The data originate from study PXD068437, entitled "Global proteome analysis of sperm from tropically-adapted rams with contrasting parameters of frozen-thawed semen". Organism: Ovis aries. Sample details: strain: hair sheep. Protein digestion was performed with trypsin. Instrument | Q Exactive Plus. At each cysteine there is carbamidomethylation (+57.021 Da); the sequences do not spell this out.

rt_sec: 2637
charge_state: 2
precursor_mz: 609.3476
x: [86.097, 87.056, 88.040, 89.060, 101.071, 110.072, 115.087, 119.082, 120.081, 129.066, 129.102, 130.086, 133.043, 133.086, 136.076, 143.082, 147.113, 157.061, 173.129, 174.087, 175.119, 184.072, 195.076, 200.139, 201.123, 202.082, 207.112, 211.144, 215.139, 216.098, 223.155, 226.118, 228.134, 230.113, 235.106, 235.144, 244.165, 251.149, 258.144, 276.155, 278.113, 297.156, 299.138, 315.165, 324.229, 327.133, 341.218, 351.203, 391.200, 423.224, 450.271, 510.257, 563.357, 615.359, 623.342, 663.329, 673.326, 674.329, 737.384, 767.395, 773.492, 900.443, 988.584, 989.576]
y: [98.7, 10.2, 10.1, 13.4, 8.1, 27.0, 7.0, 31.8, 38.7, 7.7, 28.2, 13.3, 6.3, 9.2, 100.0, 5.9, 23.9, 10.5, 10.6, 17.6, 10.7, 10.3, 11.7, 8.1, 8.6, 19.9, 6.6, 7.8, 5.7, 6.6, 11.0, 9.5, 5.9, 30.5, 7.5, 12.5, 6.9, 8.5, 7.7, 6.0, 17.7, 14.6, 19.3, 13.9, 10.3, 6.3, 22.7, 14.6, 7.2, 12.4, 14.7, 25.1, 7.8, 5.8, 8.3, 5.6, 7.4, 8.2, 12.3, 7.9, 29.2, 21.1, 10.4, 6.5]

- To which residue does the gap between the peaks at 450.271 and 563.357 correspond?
  The interval measures 113.086 and matches leucine or isoleucine (L/I), residue mass 113.084.

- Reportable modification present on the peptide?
  The answer is no.

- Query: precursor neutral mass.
  1216.681 Da; that is (m/z − 1.00728) times 2.

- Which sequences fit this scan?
  TQSQPLLVGFK - confident

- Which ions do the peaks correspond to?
  86.10,imm(L/I)
101.07,imm(Q)
120.08,imm(F)
129.10,y1-H2O
130.09,y1-NH3
147.11,y1
230.11,b2
299.14,b3-H2O
324.23,internal-PLL
351.20,y3
450.27,y4
563.36,y5
773.49,y7
988.58,y9

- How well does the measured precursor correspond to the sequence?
  Error in ppm: -0.8 (calculated m/z 609.3481).

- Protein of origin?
  Uncharacterized protein (IQCN, A0AC11ESG5), residues 933 to 943; the same sequence is also encoded elsewhere (other genes: 1).

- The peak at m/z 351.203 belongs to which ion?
  m/z 351.203 is assigned as y3, that is, the last 3 residues (GFK), charge 1+.

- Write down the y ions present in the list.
  y1, y3, y4, y5, y7 and y9.